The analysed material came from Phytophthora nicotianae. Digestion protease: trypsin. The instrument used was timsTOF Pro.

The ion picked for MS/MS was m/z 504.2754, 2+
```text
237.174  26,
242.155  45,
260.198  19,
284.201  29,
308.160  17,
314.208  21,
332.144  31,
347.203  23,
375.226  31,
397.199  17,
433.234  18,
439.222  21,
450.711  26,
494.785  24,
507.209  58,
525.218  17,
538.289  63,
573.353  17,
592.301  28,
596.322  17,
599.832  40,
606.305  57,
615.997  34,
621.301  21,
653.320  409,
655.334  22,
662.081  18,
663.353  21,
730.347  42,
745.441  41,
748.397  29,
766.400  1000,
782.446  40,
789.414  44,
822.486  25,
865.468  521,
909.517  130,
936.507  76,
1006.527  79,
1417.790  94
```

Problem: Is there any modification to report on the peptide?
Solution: No.

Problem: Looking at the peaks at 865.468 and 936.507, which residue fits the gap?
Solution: The gap amounts to 71.039; the matching residue is alanine (A) at residue mass 71.037.

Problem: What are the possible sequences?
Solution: AAVLDYDLK
ID confidence: secure, 99%

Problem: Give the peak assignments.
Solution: y2 260.198, y3 375.226, y4 538.289, y5 653.320, y6 766.400, y7 865.468, y7^2+ 433.234, y8 936.507, y6-18 748.397, b7-18 730.347, LDYD internal 507.209

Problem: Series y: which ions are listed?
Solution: y2, y3, y4, y5, y6, y7 and y8.

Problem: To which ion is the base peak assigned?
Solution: m/z 766.400 is assigned as y6, that is, the last 6 residues (LDYDLK), charge 1+.